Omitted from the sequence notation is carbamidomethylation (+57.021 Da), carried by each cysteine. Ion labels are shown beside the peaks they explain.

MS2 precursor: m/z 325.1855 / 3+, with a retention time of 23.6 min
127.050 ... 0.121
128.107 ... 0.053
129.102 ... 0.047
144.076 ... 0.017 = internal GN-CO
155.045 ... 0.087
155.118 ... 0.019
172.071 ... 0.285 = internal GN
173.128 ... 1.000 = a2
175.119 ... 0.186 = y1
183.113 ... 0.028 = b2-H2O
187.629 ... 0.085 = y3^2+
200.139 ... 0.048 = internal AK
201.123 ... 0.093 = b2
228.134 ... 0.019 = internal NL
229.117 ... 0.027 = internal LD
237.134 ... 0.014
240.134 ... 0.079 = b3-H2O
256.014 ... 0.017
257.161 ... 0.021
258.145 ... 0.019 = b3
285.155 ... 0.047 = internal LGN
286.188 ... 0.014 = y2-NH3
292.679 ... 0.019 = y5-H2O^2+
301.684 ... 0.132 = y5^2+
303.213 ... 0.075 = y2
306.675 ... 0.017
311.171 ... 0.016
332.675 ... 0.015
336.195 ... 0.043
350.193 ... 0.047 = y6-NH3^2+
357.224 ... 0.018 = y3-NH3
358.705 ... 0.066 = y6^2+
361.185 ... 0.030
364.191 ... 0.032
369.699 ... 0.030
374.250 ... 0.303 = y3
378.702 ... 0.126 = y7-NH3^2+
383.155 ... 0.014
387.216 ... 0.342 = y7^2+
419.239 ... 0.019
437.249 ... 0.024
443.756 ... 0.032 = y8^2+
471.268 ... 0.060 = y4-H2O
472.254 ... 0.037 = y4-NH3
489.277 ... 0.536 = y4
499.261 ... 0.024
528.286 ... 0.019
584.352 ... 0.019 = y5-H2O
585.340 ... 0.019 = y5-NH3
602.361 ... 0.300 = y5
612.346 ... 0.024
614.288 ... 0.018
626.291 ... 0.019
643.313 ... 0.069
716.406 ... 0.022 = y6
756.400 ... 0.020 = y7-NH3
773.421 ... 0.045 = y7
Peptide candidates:
1. SLGNLDAKR [high]
Modifications: none
Elemental formula: C40H72N14O14
Calculated monoisotopic mass: 972.5352 Da
Precursor error: -0.6 ppm
Backbone bonds with an ion: 8 of 8

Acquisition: Source organism: Homo sapiens. Note that fragmentation was by HCD.